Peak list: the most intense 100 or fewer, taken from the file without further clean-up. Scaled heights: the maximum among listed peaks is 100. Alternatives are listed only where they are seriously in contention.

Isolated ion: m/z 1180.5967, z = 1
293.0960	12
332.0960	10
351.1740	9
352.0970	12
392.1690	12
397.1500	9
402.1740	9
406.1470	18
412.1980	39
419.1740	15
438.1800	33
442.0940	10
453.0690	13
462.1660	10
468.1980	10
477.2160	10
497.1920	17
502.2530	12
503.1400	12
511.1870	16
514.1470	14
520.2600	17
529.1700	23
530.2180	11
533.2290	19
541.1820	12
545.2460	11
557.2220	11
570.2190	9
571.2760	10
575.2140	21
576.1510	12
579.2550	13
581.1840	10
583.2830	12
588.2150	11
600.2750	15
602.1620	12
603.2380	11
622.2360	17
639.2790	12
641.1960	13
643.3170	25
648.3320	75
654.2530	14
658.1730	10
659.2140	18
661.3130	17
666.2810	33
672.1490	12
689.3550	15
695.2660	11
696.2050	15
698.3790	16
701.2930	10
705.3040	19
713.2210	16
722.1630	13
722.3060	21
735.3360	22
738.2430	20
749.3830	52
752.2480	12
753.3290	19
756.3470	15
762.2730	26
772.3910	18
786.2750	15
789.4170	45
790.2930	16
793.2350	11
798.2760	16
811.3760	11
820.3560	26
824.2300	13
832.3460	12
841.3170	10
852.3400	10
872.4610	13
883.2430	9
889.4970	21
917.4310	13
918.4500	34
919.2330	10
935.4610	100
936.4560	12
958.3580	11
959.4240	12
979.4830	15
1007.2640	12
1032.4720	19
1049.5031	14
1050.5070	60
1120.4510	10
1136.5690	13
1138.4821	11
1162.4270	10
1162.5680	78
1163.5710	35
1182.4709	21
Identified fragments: y5 = 661.3130 | y6 +K = 789.4170 | b3 +EYV = 392.1690 | b4 +K = 520.2600 | b5 +Q = 648.3320 | b6 +T = 749.3830 | b7 +W = 935.4610 | b8 +N = 1049.5031 | y5-H2O = 643.3170 | y6-NH3 = 772.3910 | b4-H2O = 502.2530 | b7-H2O = 917.4310 | b7-NH3 = 918.4500 | b8-NH3 = 1032.4720 | precursor-H2O = 1162.5680 | internal TWN = 402.1740 | b7 isotope = 936.4560 | precursor-H2O isotope = 1163.5710
Peptide call: EYVKQTWNL (confidence 99%)
Mods: none; Calculated mass: 1179.5924 Da; Precursor mass error: -2.5 ppm; Explained intensity: 32%; Backbone bonds with an ion: 6 of 8; Neutral mass: 1179.589 Da; Residues the ladder does not order: E1-V3

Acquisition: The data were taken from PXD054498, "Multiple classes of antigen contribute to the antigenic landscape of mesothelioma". The sample analysed here came from Homo sapiens. Sample conditions: material: pleural effusion cells; clinical group: epithelioid malignant pleural mesothelioma; extract: HLA class I peptides (W6/32 immunoprecipitation). Which protease was used? None; the peptides were measured undigested. MS/MS acquired on Bruker Daltonics timsTOF series.